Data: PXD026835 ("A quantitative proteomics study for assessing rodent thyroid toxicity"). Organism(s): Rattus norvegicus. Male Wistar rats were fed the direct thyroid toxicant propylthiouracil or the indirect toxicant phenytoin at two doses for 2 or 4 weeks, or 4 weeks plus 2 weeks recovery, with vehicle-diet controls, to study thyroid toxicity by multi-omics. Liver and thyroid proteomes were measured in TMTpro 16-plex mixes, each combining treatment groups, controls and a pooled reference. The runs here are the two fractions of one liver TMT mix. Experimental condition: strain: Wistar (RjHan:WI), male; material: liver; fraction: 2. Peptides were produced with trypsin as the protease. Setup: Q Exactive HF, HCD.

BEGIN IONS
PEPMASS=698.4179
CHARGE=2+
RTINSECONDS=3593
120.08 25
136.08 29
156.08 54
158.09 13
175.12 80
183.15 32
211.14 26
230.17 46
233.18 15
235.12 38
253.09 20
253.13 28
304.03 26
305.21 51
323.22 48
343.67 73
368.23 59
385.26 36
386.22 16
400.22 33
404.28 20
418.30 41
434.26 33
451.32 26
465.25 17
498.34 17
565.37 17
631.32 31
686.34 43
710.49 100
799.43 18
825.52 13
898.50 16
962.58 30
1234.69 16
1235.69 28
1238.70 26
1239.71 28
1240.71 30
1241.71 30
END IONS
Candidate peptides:
- [TMTpro]-EHDLVLPIR [0.99]
Molecular formula: C57[13C]7H107N15[15N]2O17
Theoretical neutral mass: 1394.8206 Da
Backbone bonds with an ion: 7 of 8
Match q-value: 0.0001
Protein match: Fatty acid synthase (Fasn, P12785)
Protein positions: 2164-2172
Organism: Rattus norvegicus
Assignments: [(175.12, "y1"), (385.26, "y3"), (498.34, "y4"), (710.49, "y6"), (825.52, "y7"), (962.58, "y8"), (434.26, "b1"), (686.34, "b3"), (799.43, "b4"), (400.22, "b4^2"), (898.50, "b5"), (158.09, "y1-17"), (368.23, "y3-17"), (465.25, "int(HDLV)"), (305.21, "whole tag")]